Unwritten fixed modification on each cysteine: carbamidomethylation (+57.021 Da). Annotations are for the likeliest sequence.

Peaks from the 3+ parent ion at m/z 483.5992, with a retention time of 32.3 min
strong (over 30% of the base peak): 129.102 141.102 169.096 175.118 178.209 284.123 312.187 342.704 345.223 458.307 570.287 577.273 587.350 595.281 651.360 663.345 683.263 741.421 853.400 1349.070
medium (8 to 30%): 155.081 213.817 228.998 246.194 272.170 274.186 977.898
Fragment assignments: 175.118 is y(1), 345.223 is y(3), 458.307 is y(4), 587.350 is y(5), 342.704 is y(6)++, 741.421 is y(7), 595.281 is b(5), 577.273 is b(5)-H2O, 155.081 is internal-GP, 284.123 is internal-GPE
Sequence: ESHQLIGPELVAR 99%
Precursor mass error: -1.8 ppm
Share of listed intensity explained: 50%
Taxon: Mycolicibacterium smegmatis

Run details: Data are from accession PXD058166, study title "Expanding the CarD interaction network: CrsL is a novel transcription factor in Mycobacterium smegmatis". Organism of origin: Mycolicibacterium smegmatis. Anti-FLAG M2 resin immunoprecipitation from lysates, elution with 3x FLAG peptide, tryptic digestion; nanoLC on Acclaim PepMap100 50 cm column coupled to Orbitrap Fusion Lumos, label-free. Conditions of this sample: material: cells; genotype: CarD-FLAG; treatment: anhydrotetracycline induction; dose: 1 ng/mL anhydrotetracycline; time: stationary phase (24 h); medium: Middlebrook 7H9 with 0.2% glycerol and 0.05% Tween 80; extract: anti-FLAG immunoprecipitation eluate. The digestion used trypsin. The peptide ions were fragmented by HCD; the mass spectrometer was Orbitrap Fusion Lumos.